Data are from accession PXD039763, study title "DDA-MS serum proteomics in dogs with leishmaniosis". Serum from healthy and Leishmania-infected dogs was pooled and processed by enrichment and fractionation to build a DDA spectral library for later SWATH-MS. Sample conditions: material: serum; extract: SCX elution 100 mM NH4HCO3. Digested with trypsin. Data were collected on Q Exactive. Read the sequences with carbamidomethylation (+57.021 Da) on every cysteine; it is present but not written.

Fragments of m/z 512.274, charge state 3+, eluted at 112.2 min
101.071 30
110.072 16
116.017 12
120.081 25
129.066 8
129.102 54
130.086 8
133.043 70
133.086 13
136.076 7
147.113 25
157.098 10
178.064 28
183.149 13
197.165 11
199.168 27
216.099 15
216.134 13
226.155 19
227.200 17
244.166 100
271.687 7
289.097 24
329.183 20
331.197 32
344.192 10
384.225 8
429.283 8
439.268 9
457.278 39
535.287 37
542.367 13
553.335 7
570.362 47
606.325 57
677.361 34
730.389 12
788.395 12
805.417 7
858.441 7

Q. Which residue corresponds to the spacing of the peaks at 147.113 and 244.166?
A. The separation is 97.053, consistent with proline (P) at residue mass 97.053.

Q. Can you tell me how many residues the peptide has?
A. A total of 14 residues.

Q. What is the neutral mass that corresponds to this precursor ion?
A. 1533.800 Da, calculated as (m/z − 1.00728) × 3.

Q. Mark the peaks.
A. [(101.071, "imm Q"), (120.081, "imm F"), (129.066, "AG internal"), (129.102, "y1-H2O"), (130.086, "y1-NH3"), (133.043, "imm C(cam)"), (147.113, "y1"), (157.098, "y3-H2O^2"), (216.099, "SQ internal"), (216.134, "b2"), (226.155, "y2-H2O"), (244.166, "y2"), (289.097, "CQ internal"), (329.183, "SQL internal"), (331.197, "y3"), (344.192, "b3"), (429.283, "a4"), (439.268, "b4-H2O"), (457.278, "b4"), (535.287, "y5"), (542.367, "a5"), (553.335, "b5-NH3"), (570.362, "b5"), (606.325, "y6"), (677.361, "y7"), (730.389, "b6"), (788.395, "y8-NH3"), (805.417, "y8"), (858.441, "b7")]

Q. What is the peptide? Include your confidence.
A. KSQLICQAAGFSPK
Match confidence: firm, 99%

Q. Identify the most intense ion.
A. The m/z 244.166 peak is y2, meaning the last 2 residues (PK), charge 1+.

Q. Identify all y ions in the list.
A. y1, y2, y3, y5, y6, y7 and y8.

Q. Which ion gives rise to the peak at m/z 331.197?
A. m/z: 331.197 | Ion: y3 | Description: the last 3 residues (SPK), charge 1+